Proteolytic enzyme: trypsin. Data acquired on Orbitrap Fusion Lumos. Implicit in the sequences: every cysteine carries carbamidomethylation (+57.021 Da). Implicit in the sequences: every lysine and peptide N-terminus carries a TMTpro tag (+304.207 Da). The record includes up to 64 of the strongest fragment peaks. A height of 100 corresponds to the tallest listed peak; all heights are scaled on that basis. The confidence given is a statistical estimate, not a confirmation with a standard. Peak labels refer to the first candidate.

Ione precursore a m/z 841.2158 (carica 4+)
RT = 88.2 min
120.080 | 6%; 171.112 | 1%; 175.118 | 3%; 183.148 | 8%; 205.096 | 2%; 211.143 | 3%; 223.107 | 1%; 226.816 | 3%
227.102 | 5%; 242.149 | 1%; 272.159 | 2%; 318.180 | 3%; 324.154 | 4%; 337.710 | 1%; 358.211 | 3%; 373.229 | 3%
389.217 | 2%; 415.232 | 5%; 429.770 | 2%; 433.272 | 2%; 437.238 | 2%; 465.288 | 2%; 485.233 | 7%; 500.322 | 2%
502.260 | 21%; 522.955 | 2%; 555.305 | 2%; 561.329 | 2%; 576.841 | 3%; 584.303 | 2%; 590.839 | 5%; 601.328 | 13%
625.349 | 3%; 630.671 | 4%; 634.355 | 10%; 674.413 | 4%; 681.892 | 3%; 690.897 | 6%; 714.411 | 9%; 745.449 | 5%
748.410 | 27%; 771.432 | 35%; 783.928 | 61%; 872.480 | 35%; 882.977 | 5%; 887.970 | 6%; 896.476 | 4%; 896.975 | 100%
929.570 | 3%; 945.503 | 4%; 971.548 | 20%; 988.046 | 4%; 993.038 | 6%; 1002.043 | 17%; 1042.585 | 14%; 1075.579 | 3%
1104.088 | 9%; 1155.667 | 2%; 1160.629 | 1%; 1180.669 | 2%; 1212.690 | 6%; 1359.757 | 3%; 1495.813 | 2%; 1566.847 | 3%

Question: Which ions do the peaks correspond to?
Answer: y_1 +R at 175.12, y_4 +PTE at 502.26, y_5 +V at 601.33, y_6 +I at 714.41, y_7 +G at 771.43, y_8 +T at 872.48, y_9 +V at 971.55, y_10 +A at 1042.59, y_11 +L at 1155.67, y_12 +G at 1212.69, y_13 +F at 1359.76, b_1 +Q at 433.27, b_3 +AG at 561.33, b_4 +I at 674.41, b_5 +A at 745.45, b_7 +LA at 929.57, b_10 +GGH at 1180.67, b_10^2 at 590.84, b_11^2 +S at 634.36, b_12^2 +I at 690.90, b_13 +D at 1495.81, b_13^2 at 748.41, b_14 +A at 1566.85, b_14^2 at 783.93, b_16^2 +PE at 896.98, b_17^2 +P at 945.50, b_18^2 +I at 1002.04, b_19^2 +F at 1075.58, b_20^2 +G at 1104.09, b_21^2 +L at 1160.63, y_4-17 at 485.23, y_5-17 at 584.30, b_11-18^2 at 625.35, b_12-18^2 at 681.89, b_16-18^2 at 887.97, b_18-18^2 at 993.04, int. GI at 171.11, int. PI-28 at 183.15, int. FG at 205.10, int. PI at 211.14, int. PE at 227.10, int. AGI at 242.15, int. AVT at 272.16, int. IFG at 318.18, int. PEP at 324.15, int. PIF at 358.21, int. FGLA at 389.22, int. PIFG at 415.23, int. PEPI at 437.24, Imm-F at 120.08

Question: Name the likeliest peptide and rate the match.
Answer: QAGIALAGGHSIDAPEPIFGLAVTGIVPTER
Match confidence: 99%

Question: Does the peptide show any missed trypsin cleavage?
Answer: None present.

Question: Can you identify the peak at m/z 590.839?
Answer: m/z 590.839, ion b_10^2, the first 10 residues (QAGIALAGGH), charge 2+.

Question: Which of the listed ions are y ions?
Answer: y1, y4, y5, y6, y7, y8, y9, y10, y11, y12 and y13.